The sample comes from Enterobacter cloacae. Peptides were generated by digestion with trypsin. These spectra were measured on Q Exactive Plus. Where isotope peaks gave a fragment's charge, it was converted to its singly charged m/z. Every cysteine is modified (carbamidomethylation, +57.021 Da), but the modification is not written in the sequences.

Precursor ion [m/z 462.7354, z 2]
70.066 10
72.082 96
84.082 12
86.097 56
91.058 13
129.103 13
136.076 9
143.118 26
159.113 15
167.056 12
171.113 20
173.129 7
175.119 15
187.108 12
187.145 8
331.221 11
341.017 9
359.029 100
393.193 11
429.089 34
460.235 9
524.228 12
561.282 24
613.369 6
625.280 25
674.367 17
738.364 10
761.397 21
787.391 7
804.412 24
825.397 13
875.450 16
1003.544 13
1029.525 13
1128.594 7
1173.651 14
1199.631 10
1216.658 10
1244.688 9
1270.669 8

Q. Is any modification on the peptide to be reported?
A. Yes (oxidation on M7).

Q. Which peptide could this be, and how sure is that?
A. VSLTMAM(ox)R, good, 95%; else VSLTM(ox)AMR, speculative, 5%

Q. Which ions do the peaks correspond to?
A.
175.119  y1
393.193  y3
524.228  y4
625.280  y5
738.364  y6
825.397  y7
187.108  b2
460.235  y4-CH4SO
561.282  y5-CH4SO
674.367  y6-CH4SO
761.397  y7-CH4SO
159.113  a2
72.082  immonium V
86.097  immonium L/I

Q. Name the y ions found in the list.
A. y1, y3, y4, y5, y6 and y7.

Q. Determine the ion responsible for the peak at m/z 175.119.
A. The ion y1 gives the peak at m/z 175.119; it corresponds to the last residue (R), charge 1+.

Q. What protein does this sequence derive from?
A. Thymidine phosphorylase (deoA, A0A156Q694), residues 61 to 68 (other genes whose proteins hold it: 1).

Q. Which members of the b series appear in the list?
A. b2.